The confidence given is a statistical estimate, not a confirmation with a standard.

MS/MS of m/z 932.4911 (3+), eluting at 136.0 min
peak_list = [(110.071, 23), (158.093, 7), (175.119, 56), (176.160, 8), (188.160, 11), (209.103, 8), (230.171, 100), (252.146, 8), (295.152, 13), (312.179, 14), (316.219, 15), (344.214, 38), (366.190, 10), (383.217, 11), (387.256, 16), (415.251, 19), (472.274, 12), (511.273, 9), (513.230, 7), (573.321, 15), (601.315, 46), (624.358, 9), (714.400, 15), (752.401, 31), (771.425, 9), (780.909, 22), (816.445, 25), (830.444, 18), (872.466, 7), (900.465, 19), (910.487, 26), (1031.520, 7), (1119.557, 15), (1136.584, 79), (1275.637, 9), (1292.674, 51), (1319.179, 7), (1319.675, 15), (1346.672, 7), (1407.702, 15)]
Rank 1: [TMT6plex]-NAGEIGEMK[TMT6plex]DGVPEGTQLQAHR
P(correct): 0.99
Modifications: a TMT 6/10/11-plex tag on the N-terminus and a TMT 6/10/11-plex tag on K9
Chemical formula: C112[13C]8H197N33[15N]2O39S
Backbone bonds with an ion: 17 of 21
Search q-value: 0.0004
Residues the ladder does not order: M8-K9, P13-E14, G15-Q17
Interpreted peaks: 110.07 (immonium H); 158.09 (y1-NH3); 175.12 (y1); 209.10 (AH internal); 230.17 (cleaved tag); 295.15 (y2-NH3); 312.18 (y2); 316.22 (a1); 344.21 (b1); 366.19 (y3-NH3); 383.22 (y3); 387.26 (a2); 415.25 (b2); 472.27 (b3); 511.27 (y4); 513.23 (PEGTQ internal); 573.32 (a4); 601.32 (b4); 624.36 (y5); 714.40 (b5); 752.40 (b10 2+); 771.43 (b6); 780.91 (b11 2+); 830.44 (b12 2+); 872.47 (a7); 900.47 (b7); 910.49 (y8); 1119.56 (y10-NH3); 1136.58 (y10); 1275.64 (y12-NH3); 1292.67 (y12); 1407.70 (y13)

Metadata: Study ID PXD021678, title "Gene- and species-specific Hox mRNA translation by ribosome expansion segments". The sample is from Mus musculus. The study asks how a stem-loop in the 5' UTR of mouse Hoxa9 mRNA recruits ribosomes through rRNA expansion segment ES9S. RNA-protein complexes were pulled down with 4xS1m-aptamer fusion RNAs (Hoxa9 elements P3 and P4 in C3H/10T1/2 cell lysate; Hoxa9 IRES180 and an unrelated viral IRES in E11.5 embryo lysate) against an aptamer-only control, and quantified by TMT 6plex. Recorded for this sample: strain: C3H/10T1/2; material: cell lysate; extract: 4xS1m aptamer RNA pulldown, RNase A eluate. Proteins were proteolysed with trypsin. Measured on LTQ Orbitrap Elite (HCD).